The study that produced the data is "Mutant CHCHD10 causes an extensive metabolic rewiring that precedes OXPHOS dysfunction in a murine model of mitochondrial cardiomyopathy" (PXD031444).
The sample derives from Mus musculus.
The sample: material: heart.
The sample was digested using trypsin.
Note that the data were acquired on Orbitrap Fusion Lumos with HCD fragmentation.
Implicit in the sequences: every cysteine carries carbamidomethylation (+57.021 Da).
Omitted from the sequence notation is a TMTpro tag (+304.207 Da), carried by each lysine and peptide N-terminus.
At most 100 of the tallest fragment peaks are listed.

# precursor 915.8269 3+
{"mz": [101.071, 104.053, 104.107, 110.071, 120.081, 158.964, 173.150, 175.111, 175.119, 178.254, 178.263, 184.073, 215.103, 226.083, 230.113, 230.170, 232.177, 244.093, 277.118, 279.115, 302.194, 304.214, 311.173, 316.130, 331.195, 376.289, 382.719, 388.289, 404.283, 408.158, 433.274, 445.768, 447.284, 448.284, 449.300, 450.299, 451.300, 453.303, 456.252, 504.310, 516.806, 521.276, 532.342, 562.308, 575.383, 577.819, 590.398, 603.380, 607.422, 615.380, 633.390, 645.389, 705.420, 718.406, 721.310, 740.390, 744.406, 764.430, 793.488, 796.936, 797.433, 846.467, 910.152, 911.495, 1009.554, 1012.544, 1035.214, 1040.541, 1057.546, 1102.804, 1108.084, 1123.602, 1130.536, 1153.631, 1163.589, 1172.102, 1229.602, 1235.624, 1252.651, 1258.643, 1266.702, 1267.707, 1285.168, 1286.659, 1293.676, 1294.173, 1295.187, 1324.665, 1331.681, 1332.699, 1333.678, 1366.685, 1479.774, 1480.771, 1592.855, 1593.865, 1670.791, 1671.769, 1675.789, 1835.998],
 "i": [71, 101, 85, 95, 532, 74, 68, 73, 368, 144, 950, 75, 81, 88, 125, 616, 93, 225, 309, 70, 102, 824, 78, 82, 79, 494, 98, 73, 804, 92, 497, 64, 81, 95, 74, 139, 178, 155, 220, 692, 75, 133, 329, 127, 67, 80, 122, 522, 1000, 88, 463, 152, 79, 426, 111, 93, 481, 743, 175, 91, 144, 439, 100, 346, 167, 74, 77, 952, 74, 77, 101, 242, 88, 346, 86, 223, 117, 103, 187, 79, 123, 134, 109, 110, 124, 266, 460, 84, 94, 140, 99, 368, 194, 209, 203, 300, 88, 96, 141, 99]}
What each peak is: 175.119 (y1), 607.422 (y2), 304.214 (y2++), 793.488 (y4), 1009.554 (y6), 1123.602 (y7), 562.308 (y7++), 1252.651 (y8), 1366.685 (y9), 1479.774 (y10), 740.390 (y10++), 1592.855 (y11), 796.936 (y11++), 404.283 (b1), 532.342 (b2), 633.390 (b3), 764.430 (b4), 911.495 (b5), 1040.541 (b6), 1153.631 (b7), 1266.702 (b8), 590.398 (y2-NH3), 705.420 (y3-NH3), 1235.624 (y8-NH3), 615.380 (b3-H2O), 376.289 (a1), 1012.544 (a6), 910.152 (prec-NH3+++), 226.083 (int. NE-H2O), 230.113 (int. QT), 244.093 (int. NE), 277.118 (int. FE), 279.115 (int. MF), 408.158 (int. MFE), 101.071 (Imm-Q), 104.053 (Imm-M), 120.081 (Imm-F), 797.433 (y11++ isotope), 1267.707 (b8 isotope), 1480.771 (y10 isotope), 1593.865 (y11 isotope)
Match: VQTMFEILLNENSEADKR [strong]
Molecular formula: C107[13C]14H199N27[15N]4O38S | Mass error: -2.7 ppm | Explained intensity: 53% | From protein: Protein unc-45 homolog B (Unc45b, Q8CGY6) | Precursor neutral mass: 2744.459 Da | Order taken from the database: S13-E14, A15-D16